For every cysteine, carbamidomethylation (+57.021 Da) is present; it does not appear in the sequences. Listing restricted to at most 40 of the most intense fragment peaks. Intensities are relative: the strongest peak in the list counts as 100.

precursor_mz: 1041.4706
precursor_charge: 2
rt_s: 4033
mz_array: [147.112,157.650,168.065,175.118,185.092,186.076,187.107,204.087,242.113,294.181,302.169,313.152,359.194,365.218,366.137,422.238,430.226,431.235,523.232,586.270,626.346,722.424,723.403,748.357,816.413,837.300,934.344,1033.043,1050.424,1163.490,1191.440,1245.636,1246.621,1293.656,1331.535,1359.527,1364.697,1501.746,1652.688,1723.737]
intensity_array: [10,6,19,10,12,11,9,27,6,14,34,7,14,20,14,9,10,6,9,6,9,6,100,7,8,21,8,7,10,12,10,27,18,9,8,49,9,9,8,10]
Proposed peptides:
1. KCCVECPPCPAPPVAGPSV - strong, 90%
Chemical formula: C87H140N24O27S4
Theoretical neutral mass: 2080.9203 Da
Mass error: +3.1 ppm
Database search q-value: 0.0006
From protein: Immunoglobulin heavy constant gamma 2 (IGHG2, P01859)
Protein positions: 101-119
Measured neutral mass: 2080.927 Da
Termini: one end was not made by the enzyme
Fragment assignments: 302.17 y3, 359.19 y4, 430.23 y5, 626.35 y7, 723.40 y8, 1245.64 y13, 837.30 b6, 934.34 b7, 1191.44 b9, 1359.53 b11, 1652.69 b14, 1723.74 b15, 187.11 y2-H2O, 1331.54 a11, 185.09 internal PS, 242.11 internal GPS, 294.18 internal PPV, 365.22 internal APPV, 422.24 internal PPVAG, 523.23 internal PPCPA

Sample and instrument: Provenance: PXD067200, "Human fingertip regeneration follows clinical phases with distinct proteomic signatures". Sample from Homo sapiens. Proteins were cut into peptides with trypsin. The mass spectrometer used for acquisition was Q Exactive HF.